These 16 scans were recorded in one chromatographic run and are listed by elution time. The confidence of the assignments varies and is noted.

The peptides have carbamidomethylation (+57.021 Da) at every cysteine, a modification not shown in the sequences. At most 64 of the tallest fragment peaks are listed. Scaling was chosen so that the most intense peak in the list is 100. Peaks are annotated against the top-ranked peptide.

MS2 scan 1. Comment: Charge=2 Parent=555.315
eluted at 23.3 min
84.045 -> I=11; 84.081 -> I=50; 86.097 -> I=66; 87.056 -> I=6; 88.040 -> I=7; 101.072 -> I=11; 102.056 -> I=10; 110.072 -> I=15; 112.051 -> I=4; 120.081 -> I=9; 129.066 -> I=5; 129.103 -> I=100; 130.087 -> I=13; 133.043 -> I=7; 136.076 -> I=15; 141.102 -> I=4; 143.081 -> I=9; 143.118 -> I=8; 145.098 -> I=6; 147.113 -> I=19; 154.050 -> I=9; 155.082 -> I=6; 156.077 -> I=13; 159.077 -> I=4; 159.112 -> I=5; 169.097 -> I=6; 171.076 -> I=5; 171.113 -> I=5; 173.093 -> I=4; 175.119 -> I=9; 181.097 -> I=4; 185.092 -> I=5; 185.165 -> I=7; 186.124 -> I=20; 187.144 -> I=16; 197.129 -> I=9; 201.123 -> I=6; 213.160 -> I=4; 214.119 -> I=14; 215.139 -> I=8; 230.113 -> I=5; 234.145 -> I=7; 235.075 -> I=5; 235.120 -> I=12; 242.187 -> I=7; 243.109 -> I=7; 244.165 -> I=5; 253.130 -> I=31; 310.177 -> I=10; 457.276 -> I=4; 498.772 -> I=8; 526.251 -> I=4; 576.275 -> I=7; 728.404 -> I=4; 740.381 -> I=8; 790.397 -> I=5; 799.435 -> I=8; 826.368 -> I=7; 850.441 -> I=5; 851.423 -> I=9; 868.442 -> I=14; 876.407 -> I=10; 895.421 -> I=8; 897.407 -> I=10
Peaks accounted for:
147.113 y1
310.177 y2
526.251 y4
740.381 y6
868.442 y7
498.772 y8^2
242.187 b2
129.103 y1-H2O
130.087 y1-NH3
851.423 y7-NH3
84.045 imm. E-H2O
84.081 imm. K-NH3
86.097 imm. L/I
101.072 imm. Q
102.056 imm. E
136.076 imm. Y
Suggested sequence: LKQTLSEYK, probability 0.95
From protein: Ankyrin repeat protein 1 (GL50803_0041212, A0A644EYT1)

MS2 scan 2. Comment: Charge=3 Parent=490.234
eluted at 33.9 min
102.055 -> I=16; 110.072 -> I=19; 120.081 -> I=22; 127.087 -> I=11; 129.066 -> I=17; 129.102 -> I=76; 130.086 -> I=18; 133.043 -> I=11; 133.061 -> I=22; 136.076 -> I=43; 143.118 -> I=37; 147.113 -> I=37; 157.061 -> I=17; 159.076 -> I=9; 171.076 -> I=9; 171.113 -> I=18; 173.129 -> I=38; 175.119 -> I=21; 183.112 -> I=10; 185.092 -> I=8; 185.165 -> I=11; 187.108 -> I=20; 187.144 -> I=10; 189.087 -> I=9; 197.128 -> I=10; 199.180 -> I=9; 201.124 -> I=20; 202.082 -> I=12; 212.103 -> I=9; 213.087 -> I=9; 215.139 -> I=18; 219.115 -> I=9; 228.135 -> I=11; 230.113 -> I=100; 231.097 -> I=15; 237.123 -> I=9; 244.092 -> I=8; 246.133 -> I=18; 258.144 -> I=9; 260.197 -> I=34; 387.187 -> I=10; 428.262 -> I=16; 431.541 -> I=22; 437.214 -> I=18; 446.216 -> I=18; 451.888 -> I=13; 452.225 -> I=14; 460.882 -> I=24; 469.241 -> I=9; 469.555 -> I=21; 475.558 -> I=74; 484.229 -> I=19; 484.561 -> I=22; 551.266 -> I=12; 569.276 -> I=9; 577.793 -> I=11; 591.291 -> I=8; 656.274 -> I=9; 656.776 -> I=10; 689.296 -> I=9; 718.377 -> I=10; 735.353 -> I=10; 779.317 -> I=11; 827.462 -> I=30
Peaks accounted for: -
Suggested sequence: no reliable match

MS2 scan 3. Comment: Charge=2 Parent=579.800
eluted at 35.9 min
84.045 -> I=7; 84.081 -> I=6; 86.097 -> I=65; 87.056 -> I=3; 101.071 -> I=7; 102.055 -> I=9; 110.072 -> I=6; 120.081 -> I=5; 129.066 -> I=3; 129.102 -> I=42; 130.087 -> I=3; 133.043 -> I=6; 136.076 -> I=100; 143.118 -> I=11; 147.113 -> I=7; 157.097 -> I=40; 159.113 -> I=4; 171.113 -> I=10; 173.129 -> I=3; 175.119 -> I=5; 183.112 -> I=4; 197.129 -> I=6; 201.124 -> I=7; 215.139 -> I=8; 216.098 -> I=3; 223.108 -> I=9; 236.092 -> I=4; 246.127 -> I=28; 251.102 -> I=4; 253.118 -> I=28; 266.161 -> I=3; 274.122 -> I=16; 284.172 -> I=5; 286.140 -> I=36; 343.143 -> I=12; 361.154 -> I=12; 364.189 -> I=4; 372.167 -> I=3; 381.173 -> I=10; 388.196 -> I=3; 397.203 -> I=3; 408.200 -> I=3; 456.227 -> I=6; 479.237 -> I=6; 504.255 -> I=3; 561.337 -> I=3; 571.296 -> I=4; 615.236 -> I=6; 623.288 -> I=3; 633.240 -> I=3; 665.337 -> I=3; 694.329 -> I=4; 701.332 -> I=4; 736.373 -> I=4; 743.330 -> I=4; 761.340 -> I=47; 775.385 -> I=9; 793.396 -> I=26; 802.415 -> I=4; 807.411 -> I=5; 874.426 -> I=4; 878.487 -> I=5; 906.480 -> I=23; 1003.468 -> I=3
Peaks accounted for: -
Suggested sequence: unassigned

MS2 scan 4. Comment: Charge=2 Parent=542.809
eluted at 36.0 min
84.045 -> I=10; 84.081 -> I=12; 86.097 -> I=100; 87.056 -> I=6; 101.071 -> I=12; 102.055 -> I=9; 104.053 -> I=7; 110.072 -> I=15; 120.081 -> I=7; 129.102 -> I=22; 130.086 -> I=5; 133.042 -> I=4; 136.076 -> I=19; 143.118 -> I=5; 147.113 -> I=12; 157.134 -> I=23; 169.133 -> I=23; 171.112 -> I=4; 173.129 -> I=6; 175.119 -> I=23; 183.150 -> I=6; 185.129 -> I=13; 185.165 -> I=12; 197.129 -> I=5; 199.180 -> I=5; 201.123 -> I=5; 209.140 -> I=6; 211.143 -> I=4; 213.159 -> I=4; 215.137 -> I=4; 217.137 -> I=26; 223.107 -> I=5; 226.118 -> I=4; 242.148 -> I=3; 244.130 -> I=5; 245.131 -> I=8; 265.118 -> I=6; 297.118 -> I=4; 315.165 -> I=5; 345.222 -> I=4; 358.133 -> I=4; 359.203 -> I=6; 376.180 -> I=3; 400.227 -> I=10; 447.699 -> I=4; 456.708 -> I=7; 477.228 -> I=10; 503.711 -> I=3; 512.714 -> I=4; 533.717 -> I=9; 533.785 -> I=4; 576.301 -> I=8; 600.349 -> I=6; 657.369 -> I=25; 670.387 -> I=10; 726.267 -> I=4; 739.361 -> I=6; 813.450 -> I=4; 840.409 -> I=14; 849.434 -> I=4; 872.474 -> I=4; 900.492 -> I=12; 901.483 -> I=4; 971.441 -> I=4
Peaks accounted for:
147.113 y1
657.369 y5
201.123 b2
129.102 y1-H2O
130.086 y1-NH3
173.129 a2
84.045 imm. E-H2O
84.081 imm. K-NH3
86.097 imm. L/I
101.071 imm. Q
102.055 imm. E
Suggested sequence: SLQVRPQEK, probability 0.25 / another sequence or form, probability 0.75

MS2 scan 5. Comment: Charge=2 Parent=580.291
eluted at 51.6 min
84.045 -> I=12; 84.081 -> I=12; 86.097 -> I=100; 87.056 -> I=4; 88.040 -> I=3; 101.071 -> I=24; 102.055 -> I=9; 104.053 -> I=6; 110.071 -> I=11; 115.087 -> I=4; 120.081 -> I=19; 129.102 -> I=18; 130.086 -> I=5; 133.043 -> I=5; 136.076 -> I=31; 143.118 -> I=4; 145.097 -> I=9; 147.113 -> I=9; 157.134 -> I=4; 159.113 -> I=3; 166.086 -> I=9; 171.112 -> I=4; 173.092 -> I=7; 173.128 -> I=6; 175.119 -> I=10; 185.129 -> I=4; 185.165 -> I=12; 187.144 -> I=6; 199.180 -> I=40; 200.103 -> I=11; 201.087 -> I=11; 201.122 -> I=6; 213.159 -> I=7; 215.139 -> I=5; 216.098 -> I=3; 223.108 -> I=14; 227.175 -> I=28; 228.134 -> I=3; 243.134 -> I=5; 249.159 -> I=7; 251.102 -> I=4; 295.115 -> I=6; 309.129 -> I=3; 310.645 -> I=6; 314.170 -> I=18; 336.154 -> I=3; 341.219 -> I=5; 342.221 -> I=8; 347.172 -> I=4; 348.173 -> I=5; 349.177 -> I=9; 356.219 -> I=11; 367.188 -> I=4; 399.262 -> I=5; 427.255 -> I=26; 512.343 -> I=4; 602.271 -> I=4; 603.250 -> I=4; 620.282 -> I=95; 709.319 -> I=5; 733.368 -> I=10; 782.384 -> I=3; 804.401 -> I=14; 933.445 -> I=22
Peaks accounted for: -
Suggested sequence: no peptide assigned

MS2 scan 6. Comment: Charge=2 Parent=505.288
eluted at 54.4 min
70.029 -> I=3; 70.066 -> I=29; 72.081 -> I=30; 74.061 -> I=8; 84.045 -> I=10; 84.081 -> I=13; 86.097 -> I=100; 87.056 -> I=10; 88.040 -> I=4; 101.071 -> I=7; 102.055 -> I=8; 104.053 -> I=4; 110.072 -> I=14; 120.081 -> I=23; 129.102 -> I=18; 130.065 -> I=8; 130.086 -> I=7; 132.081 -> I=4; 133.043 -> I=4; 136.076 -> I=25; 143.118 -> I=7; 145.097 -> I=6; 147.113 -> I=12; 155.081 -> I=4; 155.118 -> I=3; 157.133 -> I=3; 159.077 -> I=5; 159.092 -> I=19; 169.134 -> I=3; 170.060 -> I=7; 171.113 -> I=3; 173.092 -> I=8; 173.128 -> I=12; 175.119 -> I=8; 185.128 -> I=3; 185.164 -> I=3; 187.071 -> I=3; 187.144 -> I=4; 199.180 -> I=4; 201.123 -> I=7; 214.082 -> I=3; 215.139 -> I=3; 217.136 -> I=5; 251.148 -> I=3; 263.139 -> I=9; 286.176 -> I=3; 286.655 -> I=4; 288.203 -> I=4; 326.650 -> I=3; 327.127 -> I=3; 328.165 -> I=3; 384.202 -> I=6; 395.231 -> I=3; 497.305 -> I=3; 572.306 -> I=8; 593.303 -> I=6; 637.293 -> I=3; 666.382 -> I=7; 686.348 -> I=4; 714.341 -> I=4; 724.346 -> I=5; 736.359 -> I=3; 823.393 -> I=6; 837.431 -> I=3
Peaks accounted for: -
Suggested sequence: no peptide assigned

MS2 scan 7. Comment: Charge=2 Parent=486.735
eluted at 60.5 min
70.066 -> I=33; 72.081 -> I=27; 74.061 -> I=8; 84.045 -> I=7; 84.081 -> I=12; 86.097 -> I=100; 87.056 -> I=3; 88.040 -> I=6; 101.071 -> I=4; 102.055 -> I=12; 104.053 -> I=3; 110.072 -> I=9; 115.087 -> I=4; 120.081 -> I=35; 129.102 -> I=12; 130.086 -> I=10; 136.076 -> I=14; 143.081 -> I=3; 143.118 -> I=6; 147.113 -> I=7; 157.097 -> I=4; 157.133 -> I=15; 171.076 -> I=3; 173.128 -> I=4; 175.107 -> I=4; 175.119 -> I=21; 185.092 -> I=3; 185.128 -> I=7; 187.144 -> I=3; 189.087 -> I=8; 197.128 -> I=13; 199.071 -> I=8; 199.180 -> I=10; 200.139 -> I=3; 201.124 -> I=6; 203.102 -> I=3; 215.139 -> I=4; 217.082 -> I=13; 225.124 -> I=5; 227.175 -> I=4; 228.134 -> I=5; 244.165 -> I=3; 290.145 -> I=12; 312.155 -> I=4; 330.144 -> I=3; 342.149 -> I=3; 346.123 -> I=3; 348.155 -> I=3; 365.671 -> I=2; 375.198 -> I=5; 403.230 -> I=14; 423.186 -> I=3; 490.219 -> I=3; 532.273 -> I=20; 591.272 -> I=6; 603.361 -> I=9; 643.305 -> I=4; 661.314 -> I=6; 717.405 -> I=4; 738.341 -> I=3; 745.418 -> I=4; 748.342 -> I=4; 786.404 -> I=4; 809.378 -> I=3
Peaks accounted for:
175.119 y1
290.145 y2
403.230 y3
532.273 y4
661.314 y5
748.342 y6
225.124 b2
312.155 b3
643.305 y5-H2O
365.671 y6-H2O^2
423.186 b4-H2O
84.045 a1
197.128 a2
346.123 SEE internal
86.097 imm. L/I
88.040 imm. D
101.071 imm. Q
102.055 imm. E
Suggested sequence: (-17.03)-QLSEELDR, probability 0.95
From protein: Uncharacterized protein (GL50803_0017249, A8BAF5)

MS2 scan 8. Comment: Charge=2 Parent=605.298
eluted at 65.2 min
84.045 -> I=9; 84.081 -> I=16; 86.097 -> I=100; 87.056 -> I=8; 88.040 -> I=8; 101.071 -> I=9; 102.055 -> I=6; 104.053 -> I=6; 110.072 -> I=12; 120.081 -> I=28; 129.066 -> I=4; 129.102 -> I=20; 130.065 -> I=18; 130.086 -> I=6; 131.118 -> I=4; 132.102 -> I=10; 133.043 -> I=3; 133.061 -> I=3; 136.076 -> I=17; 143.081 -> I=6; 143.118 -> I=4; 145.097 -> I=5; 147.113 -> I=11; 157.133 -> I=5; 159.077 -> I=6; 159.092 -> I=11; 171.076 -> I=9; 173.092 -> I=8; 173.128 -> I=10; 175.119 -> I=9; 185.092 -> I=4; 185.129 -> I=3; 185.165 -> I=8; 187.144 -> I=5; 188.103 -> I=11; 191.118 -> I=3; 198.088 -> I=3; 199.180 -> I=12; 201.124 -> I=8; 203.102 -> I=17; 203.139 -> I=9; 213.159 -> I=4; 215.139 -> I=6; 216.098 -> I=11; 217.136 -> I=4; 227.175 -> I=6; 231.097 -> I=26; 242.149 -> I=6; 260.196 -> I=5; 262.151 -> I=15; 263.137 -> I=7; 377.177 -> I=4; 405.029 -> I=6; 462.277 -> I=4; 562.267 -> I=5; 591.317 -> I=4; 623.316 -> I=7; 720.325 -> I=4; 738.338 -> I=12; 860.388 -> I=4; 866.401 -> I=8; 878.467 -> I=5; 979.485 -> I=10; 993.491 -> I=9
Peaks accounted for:
147.113 y1
260.196 y2
462.277 y4
591.317 y5
878.467 y8
993.491 y9
216.098 b2
129.102 y1-H2O
130.086 y1-NH3
198.088 b2-H2O
87.056 a1
188.103 a2
84.045 imm. E-H2O
84.081 imm. K-NH3
86.097 imm. L/I
88.040 imm. D
102.055 imm. E
104.053 imm. M
Suggested sequence: NTDSSLEAMLK via the M+1 peak, probability 0.80 / another sequence or form, probability 0.20

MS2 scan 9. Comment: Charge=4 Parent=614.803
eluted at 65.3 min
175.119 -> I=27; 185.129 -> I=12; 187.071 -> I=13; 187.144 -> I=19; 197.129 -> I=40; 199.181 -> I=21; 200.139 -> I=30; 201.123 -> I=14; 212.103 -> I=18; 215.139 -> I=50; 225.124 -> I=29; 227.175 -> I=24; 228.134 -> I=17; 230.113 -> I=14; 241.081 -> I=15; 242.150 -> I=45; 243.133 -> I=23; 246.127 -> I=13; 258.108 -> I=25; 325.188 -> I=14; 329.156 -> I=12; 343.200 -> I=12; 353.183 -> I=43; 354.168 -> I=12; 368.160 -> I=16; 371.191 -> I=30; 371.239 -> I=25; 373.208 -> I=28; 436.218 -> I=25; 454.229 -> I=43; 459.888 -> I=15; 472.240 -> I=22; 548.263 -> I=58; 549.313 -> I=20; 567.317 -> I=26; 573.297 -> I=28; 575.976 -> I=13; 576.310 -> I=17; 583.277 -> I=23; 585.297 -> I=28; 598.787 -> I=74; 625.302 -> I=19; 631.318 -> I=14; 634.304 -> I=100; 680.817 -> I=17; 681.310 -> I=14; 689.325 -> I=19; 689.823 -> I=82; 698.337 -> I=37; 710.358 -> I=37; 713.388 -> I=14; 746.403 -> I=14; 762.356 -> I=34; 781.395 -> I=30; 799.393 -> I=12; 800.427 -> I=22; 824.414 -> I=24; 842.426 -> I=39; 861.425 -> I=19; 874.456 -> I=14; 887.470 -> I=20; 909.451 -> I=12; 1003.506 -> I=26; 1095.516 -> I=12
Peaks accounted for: -
Suggested sequence: no confident match

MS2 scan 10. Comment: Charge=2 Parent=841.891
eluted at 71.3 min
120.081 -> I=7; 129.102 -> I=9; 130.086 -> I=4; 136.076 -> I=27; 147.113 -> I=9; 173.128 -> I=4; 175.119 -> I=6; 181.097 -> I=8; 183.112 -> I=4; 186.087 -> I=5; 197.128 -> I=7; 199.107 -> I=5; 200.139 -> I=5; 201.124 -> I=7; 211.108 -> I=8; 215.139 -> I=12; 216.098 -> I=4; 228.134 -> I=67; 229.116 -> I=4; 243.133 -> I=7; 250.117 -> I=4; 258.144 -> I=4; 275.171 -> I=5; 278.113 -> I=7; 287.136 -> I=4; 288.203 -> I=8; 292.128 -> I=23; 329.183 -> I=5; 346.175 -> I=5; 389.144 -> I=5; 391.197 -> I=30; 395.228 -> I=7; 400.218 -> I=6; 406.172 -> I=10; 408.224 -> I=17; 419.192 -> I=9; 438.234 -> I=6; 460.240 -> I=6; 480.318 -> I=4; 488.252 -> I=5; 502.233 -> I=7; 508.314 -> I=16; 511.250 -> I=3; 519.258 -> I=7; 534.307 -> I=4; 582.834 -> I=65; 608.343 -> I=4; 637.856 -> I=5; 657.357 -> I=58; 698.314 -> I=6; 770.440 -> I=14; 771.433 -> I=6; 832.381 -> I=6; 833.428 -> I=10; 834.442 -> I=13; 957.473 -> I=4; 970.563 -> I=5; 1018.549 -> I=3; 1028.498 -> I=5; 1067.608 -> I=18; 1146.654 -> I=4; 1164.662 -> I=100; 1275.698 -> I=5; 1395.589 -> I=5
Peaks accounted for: -
Suggested sequence: unidentified

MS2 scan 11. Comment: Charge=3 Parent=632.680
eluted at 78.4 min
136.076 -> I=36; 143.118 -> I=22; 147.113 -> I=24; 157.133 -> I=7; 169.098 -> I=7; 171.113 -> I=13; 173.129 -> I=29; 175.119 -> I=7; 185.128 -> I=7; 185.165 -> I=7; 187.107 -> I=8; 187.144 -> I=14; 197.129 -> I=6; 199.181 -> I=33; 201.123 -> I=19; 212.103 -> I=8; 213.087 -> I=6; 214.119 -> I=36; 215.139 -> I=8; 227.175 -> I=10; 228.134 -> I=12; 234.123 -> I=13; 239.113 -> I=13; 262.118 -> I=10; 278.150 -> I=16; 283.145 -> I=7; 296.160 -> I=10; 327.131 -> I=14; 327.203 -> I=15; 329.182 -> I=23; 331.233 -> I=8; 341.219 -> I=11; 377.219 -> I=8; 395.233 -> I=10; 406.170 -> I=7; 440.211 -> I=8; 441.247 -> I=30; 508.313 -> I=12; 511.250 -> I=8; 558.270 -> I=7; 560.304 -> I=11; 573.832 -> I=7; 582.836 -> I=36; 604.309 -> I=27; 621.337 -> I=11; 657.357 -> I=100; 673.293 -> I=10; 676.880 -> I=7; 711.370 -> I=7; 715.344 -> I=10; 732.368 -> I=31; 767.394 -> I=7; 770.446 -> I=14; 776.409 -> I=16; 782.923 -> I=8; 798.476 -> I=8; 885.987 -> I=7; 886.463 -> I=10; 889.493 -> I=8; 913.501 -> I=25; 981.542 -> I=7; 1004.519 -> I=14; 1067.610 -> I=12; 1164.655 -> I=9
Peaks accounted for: -
Suggested sequence: no confident match

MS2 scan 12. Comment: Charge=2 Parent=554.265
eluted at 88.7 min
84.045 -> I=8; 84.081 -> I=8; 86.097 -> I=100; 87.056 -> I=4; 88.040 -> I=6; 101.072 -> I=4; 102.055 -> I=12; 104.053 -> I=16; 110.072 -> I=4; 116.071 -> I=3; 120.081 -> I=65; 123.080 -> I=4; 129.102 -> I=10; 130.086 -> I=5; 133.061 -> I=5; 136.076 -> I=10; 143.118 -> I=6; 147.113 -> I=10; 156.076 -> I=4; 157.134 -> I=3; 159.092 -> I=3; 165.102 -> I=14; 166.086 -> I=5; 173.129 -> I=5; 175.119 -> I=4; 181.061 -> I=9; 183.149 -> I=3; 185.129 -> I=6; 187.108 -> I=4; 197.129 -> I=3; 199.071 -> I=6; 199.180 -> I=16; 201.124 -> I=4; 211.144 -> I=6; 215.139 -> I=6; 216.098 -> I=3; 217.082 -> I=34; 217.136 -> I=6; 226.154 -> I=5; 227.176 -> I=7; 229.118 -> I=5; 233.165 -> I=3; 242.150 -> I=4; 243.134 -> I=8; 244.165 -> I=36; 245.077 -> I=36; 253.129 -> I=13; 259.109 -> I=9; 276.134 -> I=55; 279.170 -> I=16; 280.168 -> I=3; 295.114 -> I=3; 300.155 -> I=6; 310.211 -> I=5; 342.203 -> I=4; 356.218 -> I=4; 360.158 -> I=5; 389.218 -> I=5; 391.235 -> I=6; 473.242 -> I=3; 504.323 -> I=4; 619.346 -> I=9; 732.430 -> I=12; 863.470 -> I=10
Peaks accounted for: -
Suggested sequence: unidentified

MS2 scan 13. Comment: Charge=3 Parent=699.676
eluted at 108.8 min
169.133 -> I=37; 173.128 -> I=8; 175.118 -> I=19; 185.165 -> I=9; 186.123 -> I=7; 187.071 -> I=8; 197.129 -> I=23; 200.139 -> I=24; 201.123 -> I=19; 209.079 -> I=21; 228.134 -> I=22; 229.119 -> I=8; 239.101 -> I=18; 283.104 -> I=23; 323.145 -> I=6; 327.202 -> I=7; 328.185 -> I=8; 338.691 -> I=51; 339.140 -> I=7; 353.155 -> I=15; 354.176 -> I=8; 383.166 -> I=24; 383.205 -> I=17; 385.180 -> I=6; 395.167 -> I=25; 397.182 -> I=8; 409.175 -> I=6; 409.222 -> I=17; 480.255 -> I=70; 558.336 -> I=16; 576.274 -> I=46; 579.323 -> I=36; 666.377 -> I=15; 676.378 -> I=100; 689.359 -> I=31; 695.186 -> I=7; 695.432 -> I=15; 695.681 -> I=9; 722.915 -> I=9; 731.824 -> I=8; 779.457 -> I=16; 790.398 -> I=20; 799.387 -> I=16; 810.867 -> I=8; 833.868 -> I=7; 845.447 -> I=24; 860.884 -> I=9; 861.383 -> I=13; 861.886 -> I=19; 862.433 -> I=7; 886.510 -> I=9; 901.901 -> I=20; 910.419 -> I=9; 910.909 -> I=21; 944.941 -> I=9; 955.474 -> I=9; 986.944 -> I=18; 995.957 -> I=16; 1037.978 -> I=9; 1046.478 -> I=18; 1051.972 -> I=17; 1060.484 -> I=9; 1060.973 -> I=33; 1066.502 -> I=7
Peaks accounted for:
175.118 y1
576.274 y5
689.359 y6
845.447 y8
Suggested sequence: LGELAEFEEAYGVLSEQGR, probability 0.60 / another sequence or form, probability 0.40

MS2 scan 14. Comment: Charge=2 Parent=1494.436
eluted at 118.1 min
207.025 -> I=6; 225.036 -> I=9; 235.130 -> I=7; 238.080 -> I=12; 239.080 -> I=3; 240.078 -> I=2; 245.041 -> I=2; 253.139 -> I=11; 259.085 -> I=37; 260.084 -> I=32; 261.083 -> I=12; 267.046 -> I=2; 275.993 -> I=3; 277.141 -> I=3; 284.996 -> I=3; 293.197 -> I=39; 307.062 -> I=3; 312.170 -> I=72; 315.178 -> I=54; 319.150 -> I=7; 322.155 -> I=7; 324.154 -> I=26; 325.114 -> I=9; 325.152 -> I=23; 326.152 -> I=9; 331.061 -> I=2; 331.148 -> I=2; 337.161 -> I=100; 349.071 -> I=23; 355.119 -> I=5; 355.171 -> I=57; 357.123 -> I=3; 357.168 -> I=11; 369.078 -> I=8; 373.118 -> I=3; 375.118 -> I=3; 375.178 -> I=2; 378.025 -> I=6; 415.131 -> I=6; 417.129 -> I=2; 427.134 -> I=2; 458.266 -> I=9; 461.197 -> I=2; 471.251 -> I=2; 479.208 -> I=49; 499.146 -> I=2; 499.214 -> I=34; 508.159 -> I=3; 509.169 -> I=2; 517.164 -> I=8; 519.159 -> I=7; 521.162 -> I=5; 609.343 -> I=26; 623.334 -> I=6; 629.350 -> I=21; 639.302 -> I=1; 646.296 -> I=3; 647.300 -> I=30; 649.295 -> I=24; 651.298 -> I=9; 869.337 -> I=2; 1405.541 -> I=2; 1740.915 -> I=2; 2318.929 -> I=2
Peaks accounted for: -
Suggested sequence: unidentified

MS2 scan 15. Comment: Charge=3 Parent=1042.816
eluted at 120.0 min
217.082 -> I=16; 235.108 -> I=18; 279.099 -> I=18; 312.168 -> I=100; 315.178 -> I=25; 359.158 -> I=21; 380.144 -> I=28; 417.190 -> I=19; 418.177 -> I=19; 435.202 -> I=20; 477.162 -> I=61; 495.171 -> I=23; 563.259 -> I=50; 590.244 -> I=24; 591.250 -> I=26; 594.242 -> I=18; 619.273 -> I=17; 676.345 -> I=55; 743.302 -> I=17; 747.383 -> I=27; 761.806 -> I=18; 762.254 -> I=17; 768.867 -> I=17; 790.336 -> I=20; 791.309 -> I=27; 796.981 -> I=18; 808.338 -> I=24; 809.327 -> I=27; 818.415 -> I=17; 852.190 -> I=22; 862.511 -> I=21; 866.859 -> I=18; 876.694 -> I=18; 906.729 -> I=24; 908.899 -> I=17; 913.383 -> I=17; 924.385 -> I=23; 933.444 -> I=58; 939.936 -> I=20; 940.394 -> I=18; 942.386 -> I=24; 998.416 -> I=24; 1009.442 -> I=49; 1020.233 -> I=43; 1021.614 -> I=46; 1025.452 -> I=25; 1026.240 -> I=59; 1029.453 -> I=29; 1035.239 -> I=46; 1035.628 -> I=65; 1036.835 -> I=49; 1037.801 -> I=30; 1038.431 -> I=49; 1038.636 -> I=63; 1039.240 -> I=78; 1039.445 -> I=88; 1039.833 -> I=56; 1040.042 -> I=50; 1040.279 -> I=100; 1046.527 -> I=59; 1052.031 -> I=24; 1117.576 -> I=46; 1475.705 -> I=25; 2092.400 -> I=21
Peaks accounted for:
435.202 y3
563.259 y4
676.345 y5
747.383 y6
818.415 y7
933.444 y8
1046.527 y9
1117.576 y10
1475.705 y13
594.242 b5
1038.431 b9
417.190 y3-H2O
418.177 y3-NH3
359.158 TQE internal
Suggested sequence: EVSYDLDESNEWALTQEALDAALQQCK, probability 0.90
From protein: Alanine aminotransferase (GL50803_0016363, A8BP13)

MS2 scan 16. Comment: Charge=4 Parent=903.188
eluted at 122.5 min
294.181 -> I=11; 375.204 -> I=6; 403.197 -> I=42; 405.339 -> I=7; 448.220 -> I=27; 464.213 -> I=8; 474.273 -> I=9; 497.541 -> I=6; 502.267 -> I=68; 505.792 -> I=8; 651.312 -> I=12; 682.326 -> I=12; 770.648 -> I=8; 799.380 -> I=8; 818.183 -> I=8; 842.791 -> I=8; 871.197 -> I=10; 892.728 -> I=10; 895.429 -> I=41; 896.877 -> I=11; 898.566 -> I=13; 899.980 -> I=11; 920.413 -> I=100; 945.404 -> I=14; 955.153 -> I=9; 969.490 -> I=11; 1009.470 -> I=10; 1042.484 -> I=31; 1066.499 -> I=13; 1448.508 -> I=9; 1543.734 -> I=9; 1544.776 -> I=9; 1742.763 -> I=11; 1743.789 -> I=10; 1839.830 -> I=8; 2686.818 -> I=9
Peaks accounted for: -
Suggested sequence: no confident match

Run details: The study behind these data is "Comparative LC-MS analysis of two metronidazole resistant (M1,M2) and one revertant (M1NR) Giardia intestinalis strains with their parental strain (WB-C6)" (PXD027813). The sample originates from Giardia lamblia ATCC 50803. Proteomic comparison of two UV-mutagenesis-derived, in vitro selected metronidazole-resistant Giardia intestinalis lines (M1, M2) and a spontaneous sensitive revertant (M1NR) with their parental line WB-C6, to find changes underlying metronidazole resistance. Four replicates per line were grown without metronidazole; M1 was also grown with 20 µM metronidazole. Experimental condition: material: trophozoite cells; medium: TYI-S-33; strain: WB-C6; genotype: parental, metronidazole sensitive. The peptides come from proteins digested with trypsin. Recorded with HCD fragmentation (instrument: Q Exactive Plus).